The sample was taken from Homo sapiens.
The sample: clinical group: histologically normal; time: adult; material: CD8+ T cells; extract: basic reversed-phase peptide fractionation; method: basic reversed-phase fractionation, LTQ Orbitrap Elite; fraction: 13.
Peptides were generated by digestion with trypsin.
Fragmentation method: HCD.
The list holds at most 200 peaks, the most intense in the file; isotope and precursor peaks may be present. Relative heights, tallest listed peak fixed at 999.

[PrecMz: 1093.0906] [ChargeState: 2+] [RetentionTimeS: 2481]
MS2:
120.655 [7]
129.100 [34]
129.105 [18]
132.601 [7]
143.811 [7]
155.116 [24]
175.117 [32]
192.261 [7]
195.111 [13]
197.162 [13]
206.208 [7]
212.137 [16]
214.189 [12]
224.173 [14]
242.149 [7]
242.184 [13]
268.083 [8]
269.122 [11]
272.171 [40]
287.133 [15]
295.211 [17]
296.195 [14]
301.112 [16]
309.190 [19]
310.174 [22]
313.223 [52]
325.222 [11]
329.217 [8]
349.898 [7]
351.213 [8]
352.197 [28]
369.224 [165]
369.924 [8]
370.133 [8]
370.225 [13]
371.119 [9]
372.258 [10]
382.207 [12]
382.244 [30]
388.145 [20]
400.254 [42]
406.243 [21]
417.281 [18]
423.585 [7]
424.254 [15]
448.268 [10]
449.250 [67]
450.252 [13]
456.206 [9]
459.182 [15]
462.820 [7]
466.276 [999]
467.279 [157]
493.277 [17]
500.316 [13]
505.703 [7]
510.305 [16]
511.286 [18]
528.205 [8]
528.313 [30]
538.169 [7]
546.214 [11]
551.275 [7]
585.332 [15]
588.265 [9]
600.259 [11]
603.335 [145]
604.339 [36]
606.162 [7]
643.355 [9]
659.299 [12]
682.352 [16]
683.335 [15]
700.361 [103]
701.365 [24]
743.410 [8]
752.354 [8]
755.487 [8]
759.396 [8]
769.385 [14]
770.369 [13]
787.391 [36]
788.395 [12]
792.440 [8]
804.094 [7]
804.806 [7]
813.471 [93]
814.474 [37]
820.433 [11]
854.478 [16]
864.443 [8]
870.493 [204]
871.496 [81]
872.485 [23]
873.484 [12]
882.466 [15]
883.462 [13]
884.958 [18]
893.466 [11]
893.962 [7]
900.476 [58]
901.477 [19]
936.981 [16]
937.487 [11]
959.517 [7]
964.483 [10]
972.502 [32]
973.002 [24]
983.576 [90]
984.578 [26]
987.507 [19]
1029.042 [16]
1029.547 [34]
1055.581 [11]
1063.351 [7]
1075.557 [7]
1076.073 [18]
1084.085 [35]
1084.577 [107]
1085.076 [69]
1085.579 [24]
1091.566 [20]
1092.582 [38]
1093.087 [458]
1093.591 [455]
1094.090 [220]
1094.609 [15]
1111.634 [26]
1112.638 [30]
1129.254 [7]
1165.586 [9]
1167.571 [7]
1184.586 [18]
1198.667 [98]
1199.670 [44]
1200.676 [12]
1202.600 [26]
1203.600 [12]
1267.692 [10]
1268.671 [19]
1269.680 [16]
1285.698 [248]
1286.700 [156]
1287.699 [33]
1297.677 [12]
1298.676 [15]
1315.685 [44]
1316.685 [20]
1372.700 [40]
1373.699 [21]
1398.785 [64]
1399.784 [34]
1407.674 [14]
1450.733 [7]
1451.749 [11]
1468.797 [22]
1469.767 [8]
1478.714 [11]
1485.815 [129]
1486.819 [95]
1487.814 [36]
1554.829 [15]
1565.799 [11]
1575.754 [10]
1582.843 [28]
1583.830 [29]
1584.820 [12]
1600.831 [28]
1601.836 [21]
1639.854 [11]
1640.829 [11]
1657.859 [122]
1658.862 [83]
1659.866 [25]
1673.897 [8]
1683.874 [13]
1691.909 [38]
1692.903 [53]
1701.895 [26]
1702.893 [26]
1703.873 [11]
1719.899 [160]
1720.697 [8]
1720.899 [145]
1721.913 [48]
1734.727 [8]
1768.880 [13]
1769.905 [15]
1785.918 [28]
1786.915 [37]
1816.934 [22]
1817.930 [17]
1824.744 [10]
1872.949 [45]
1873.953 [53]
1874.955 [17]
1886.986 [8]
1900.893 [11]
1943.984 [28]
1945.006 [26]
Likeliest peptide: KLASQGDSISSQLGPIHPPPR (99%)
PTMs: none | Calculated mass: 2184.1651 Da | Precursor mass error: +0.7 ppm | Share of listed intensity explained: 88% | Backbone bonds with an ion: 20 of 20 | Precursor neutral mass: 2184.167 Da
Labelled peaks:
mz,ion
175.117,y1
195.111,int PP
214.189,a2
224.173,b2-H2O
242.149,int QL
242.184,b2
269.122,int ASQ-H2O
272.171,y2
287.133,int ASQ
295.211,b3-H2O
296.195,b3-NH3
301.112,int QGD
313.223,b3
351.213,y3-H2O
352.197,y3-NH3
369.224,y3
370.225,y3 13C
372.258,a4
382.244,b4-H2O
388.145,int SQGD
400.254,b4
448.268,y4-H2O
449.250,y4-NH3
450.252,y4-NH3 13C
466.276,y4
467.279,y4 13C
500.316,a5
510.305,b5-H2O
511.286,b5-NH3
528.313,b5
585.332,b6
603.335,y5
604.339,y5 13C
643.355,y12++
682.352,b7-H2O
683.335,b7-NH3
700.361,b7
701.365,b7 13C
743.410,y14++
759.396,a8
769.385,b8-H2O
770.369,b8-NH3
787.391,b8
788.395,b8 13C
813.471,y7
814.474,y7 13C
820.433,y16-H2O++
870.493,y8
871.496,y8 13C
872.485,a9
873.484,a9 13C
882.466,b9-H2O
883.462,b9-H2O 13C
884.958,y17-NH3++
893.466,y17++
893.962,y17++ 13C
900.476,b9
901.477,b9 13C
936.981,y18++
937.487,y18++ 13C
959.517,a10
972.502,y19++
973.002,y19++ 13C
983.576,y9
984.578,y9 13C
987.507,b10
1029.042,y20++
1029.547,y20++ 13C
1084.085,p-H2O++
1084.577,p-NH3++
1085.076,p-NH3++ 13C
1085.579,p-NH3++ 13C2
1093.087,p++
1093.591,p++ 13C
1094.090,p++ 13C2
1111.634,y10
1112.638,y10 13C
1184.586,b12-H2O
1198.667,y11
1199.670,y11 13C
1200.676,y11 13C2
1202.600,b12
1203.600,b12 13C
1267.692,y12-H2O
1268.671,y12-NH3
1269.680,y12-NH3 13C
1285.698,y12
1286.700,y12 13C
1287.699,y12 13C2
1297.677,b13-H2O
1298.676,b13-H2O 13C
1315.685,b13
1316.685,b13 13C
1372.700,b14
1373.699,b14 13C
1398.785,y13
1399.784,y13 13C
1451.749,b15-H2O
1468.797,y14-NH3
1469.767,b15
1485.815,y14
1486.819,y14 13C
1487.814,y14 13C2
1582.843,b16
1600.831,y15
1601.836,y15 13C
1639.854,y16-H2O
1640.829,y16-NH3
1657.859,y16
1658.862,y16 13C
1659.866,y16 13C2
1691.909,a17
1692.903,a17 13C
1701.895,b17-H2O
1702.893,b17-H2O 13C
1719.899,b17
1720.899,b17 13C
1721.913,b17 13C2
1768.880,y17-NH3
1785.918,y17
1786.915,y17 13C
1872.949,y18
1873.953,y18 13C
1874.955,y18 13C2
1943.984,y19